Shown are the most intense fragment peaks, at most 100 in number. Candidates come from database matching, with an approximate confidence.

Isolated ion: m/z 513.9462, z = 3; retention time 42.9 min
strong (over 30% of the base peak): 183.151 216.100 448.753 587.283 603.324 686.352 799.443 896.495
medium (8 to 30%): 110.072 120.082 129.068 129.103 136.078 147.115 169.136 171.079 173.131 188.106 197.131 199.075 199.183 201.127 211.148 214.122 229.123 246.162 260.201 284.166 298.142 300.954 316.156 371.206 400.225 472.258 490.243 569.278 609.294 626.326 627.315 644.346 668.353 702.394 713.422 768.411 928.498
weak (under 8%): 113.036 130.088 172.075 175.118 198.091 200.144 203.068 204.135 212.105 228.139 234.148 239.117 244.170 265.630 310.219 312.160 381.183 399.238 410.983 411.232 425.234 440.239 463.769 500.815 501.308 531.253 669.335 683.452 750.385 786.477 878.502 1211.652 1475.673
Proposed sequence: TNLDSLPLVDTHSK, probability 0.99
Modifications: none
Elemental formula: C66H110N18O24
Theoretical neutral mass: 1538.7940 Da
Precursor error: +14.7 ppm
Intensity explained: 65%
Cleavages seen: 11 of 13
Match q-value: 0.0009
Source protein: Vimentin (VIM, P08670)
Species: Homo sapiens
Neutral mass: 1538.817 Da
Order not fixed by the main ion series: T1-N2, D4-S5
Ions assigned: Imm-H = 110.07; y1-H2O = 129.10; y1-NH3 = 130.09; y1 = 147.12; int. SL-CO = 173.13; int. LP-CO = 183.15; a2 = 188.11; b2-H2O = 198.09; b2-NH3 = 199.08; int. NL-CO = 200.14; int. SL = 201.13; int. DS = 203.07; int. LP = 211.15; b2 = 216.10; int. NL = 228.14; int. LD = 229.12; y2 = 234.15; int. TH = 239.12; int. LDS-H2O = 298.14; int. PLV = 310.22; b3-NH3 = 312.16; int. LDS = 316.16; y3 = 371.21; y7++ = 400.23; y8-NH3++ = 440.24; y8++ = 448.75; y4 = 472.26; b5 = 531.25; y5-H2O = 569.28; y5 = 587.28; b6-H2O = 626.33; b6-NH3 = 627.32; b6 = 644.35; y6-H2O = 668.35; y6-NH3 = 669.34; y6 = 686.35; y7 = 799.44; y8 = 896.50; y11 = 1211.65

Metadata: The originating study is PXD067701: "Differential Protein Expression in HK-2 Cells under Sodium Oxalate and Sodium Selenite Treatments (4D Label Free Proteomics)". The biological source of the sample is Homo sapiens. Recorded for this sample: strain: HK-2; material: cells. Enzymatic digestion was performed using trypsin. The spectra come from Q Exactive, and fragmentation was by HCD.